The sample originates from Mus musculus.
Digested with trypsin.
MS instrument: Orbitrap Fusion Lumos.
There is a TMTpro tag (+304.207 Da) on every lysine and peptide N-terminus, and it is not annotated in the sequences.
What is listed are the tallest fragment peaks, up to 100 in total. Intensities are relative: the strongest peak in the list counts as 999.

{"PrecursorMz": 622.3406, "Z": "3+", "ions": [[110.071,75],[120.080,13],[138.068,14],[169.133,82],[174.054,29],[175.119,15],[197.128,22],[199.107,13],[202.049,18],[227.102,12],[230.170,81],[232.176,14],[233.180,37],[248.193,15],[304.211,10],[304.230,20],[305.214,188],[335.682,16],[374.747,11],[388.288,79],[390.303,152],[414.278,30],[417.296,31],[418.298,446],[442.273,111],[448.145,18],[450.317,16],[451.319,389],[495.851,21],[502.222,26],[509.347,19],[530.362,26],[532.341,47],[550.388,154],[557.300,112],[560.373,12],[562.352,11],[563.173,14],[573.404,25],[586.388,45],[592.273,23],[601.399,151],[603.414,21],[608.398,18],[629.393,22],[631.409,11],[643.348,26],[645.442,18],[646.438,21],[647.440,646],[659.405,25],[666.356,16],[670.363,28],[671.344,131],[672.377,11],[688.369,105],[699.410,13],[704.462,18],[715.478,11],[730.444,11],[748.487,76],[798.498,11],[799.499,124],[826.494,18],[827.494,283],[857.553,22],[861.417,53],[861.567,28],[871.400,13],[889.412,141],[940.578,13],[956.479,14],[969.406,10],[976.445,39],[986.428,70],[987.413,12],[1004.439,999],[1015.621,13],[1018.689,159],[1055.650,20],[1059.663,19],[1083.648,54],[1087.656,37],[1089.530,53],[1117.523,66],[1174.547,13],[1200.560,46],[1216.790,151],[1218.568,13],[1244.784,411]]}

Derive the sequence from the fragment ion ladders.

At charge 3+, a precursor m/z of 622.3406 gives a neutral mass of 1864.000 Da.

Here is the y series, read from the C-terminus and starting from water plus a proton (19.018):
y1 451.319: +432.301 = K(+304.21)
y2 550.388: +99.069 = V
y3 647.440: +97.052 = P
y4 748.487: +101.047 = T
y5 861.567: +113.080 = L/I
MH+ minus the last y ion: 1003.44 = a gap, not read here

b ladder from the N-terminus, baseline proton = 1.007:
b1 442.273: +441.266 = H with the terminal +304.21
b2 557.300: +115.027 = D
b3 671.344: +114.044 = N
b ion 889.412: +218.068 = perhaps A + M(+15.99), or M + S (order unknown)
b ion 1004.439: +115.027 = D
b ion 1117.523: +113.084 = L/I
b ion 1218.568: +101.045 = T
The last b ion falls 628.43 short of MH+ minus water, which corresponds to a gap, not read here

From these steps alone: HDN[218.068 Da]DLTPVK. Mass does not tell L from I, so L stands for either.

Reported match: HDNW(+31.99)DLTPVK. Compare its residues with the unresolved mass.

218.068 = W(+31.99) (calculated 218.069)
Its calculated mass is 1863.998 Da, and the precursor gives 1864.000.

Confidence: fairly high, 90%
Annotation: {"y1": 451.319, "y2": 550.388, "y3": 647.440, "y4": 748.487, "y4²⁺": 374.747, "y5": 861.567, "b1": 442.273, "b2": 557.300, "b3": 671.344, "b4": 889.412, "b5": 1004.439, "b6": 1117.523, "b7": 1218.568, "b4-H2O": 871.400, "b5-H2O": 986.428, "b5-NH3": 987.413, "b7-H2O": 1200.560, "a1": 414.278, "a3": 643.348, "a4": 861.417, "a5": 976.445, "a6": 1089.530, "internal-PV-CO": 169.133, "internal-PV": 197.128, "internal-TP": 199.107, "internal-DNW(+31.99)": 448.145, "internal-DNW(+31.99)D": 563.173, "immonium H": 110.071, "whole tag": 305.214}